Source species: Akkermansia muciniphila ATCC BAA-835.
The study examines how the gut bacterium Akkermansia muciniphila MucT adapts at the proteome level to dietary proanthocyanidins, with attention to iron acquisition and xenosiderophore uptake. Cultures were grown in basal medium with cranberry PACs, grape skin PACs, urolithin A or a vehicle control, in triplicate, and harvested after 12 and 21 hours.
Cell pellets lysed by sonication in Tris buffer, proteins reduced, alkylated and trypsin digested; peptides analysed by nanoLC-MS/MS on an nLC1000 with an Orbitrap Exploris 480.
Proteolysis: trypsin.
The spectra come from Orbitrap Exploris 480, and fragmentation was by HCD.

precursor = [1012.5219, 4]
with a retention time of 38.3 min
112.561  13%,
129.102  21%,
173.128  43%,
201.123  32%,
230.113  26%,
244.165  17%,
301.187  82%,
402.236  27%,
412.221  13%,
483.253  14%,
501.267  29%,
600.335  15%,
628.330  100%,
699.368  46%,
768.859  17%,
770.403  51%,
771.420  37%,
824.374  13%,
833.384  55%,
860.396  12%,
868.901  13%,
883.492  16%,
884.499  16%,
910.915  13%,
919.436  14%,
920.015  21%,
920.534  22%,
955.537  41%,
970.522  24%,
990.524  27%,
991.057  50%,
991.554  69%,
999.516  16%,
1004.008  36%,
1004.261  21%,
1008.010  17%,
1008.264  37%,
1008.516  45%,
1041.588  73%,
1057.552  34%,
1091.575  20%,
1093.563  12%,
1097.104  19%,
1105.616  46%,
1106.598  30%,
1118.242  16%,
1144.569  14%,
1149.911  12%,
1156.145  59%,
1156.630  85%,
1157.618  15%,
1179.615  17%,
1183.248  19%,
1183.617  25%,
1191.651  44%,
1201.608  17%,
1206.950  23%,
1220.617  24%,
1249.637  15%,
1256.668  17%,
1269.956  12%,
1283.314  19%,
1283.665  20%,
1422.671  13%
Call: SLTQAVDKFTESDNEATQTAAANLKKNLSSLAAPETPGK [almost certain]
Chemical formula: C172H284N48O64 | Error: +3.5 ppm | Explained intensity: 73% | Protein match: Redoxin domain protein (Amuc_2173, B2UPV2) | Location: 298-336 | Precursor neutral mass: 4046.058 Da | Residues the ladder does not order: S1-L2, T3-A5, D7-F9, S12-D13, N23-L28, P34-E35, P37-K39
Fragment assignments:
ion	m/z
y1-H2O	129.102
a2	173.128
b2	201.123
internal TQ	230.113
y3	301.187
y4	402.236
b4-H2O	412.221
b5-H2O	483.253
b5	501.267
b6	600.335
y6	628.330
y7	699.368
b14++	768.859
y8	770.403
b15-H2O++	824.374
b15++	833.384
b16-NH3++	860.396
b16++	868.901
y9	883.492
y17++	884.499
b17-NH3++	910.915
b17++	919.436
y18++	920.015
y19++	955.537
y10	970.522
b9	990.524
y20++	991.057
y20++ M+1	991.554
prec-H2O++++	1008.010
prec-NH3++++	1008.264
prec-NH3++++ M+1	1008.516
y21++	1041.588
y11	1057.552
b10	1091.575
y22-NH3++	1097.104
y22++	1105.616
y33+++	1149.911
y23++	1156.145
y24++	1191.651
b11	1220.617
b36+++	1249.637
b13	1422.671